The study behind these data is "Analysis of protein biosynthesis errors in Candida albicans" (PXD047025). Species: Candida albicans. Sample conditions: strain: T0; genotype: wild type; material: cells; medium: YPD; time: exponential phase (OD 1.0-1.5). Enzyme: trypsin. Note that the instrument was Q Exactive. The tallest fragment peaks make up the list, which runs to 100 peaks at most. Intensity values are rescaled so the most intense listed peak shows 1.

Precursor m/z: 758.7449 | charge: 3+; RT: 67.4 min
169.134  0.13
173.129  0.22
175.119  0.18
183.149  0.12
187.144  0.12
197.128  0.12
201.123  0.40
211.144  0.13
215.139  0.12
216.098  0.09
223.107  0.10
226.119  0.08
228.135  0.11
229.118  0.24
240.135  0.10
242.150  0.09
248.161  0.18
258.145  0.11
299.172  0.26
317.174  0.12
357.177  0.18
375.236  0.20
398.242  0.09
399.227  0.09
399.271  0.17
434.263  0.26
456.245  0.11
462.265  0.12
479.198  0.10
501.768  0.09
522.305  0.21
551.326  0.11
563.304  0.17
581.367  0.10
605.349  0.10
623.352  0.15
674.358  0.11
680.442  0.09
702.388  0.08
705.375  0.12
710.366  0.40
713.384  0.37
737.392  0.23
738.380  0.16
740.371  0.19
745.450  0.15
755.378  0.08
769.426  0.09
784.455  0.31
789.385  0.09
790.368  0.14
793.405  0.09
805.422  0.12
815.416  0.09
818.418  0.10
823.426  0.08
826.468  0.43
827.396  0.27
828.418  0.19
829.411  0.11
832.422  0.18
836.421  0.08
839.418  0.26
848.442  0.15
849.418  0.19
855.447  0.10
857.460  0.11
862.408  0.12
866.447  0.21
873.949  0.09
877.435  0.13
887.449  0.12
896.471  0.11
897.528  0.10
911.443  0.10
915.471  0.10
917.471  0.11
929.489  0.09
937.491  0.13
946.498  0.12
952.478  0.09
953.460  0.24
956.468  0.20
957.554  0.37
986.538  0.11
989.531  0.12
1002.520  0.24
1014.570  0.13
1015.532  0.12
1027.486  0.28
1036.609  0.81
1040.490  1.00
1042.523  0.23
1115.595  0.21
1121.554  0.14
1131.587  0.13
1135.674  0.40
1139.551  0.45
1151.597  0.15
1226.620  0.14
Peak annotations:
248.16,y2
434.26,y4
563.30,y5
710.37,y6
839.42,y7
953.46,y8
1040.49,y9
1139.55,y10
229.12,b2
357.18,b3
456.25,b4
713.38,b6
826.47,b7
462.27,b8++
1036.61,b9
1135.67,b10
1121.55,y10-H2O
201.12,a2
Call: VEQVKELPLVVSNEFESVTK
Certainty: 0.99
Runners-up: n/a
PTMs: none
Formula: C102H168N24O34
Monoisotopic mass: 2273.2155 Da
Protein match: Large ribosomal subunit protein uL4 (RPL4B, A0A1D8PFV1)
Location: 143-162
Measured neutral mass: 2273.213 Da